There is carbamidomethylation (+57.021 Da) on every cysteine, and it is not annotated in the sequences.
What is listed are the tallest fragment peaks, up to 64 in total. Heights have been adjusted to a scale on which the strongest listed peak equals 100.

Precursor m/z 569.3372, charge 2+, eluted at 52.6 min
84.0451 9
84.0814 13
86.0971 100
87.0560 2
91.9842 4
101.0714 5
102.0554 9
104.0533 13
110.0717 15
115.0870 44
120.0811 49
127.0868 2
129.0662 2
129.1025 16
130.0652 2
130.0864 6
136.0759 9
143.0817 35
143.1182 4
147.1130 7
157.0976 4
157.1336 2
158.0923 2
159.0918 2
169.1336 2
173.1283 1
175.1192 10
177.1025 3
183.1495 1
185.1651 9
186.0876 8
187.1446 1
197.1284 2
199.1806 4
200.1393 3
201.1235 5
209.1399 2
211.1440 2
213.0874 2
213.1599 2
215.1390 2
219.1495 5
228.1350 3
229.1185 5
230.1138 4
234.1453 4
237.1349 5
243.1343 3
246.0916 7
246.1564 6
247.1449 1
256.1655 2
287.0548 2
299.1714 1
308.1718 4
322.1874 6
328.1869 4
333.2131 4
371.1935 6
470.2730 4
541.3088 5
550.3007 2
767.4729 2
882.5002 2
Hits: {"(+43.01)-VLDLIAHVSK": "strong"}
Modified residues: carbamylation on the N-terminus
Chemical formula: C51H88N14O15
Backbone bonds with an ion: 8 of 9
Residues the ladder does not order: none
Peak annotations: imm(L/I) at 86.0971, a1 at 115.0870, b1 at 143.0817, y1-H2O at 129.1025, imm(H) at 110.0717, imm(K-NH3) at 84.0814, y1 at 147.1130, y1-NH3 at 130.0864, b3 at 371.1935, int. IAH at 322.1874, int. LD-CO at 201.1235, int. LD at 229.1185, y5 at 541.3088, int. HV at 237.1349, y2 at 234.1453, y3 at 333.2131, y4 at 470.2730, int. AHV at 308.1718, y7 at 767.4729, y8 at 882.5002, int. HV-CO at 209.1399, b2 at 256.1655

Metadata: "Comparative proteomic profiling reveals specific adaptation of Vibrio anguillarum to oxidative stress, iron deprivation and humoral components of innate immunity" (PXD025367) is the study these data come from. The biological material was derived from Vibrio anguillarum. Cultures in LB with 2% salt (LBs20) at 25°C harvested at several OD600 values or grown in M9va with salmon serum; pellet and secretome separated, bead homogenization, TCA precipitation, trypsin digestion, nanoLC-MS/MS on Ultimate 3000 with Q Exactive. The digesting enzyme was trypsin. Recorded with HCD fragmentation (instrument: Q Exactive).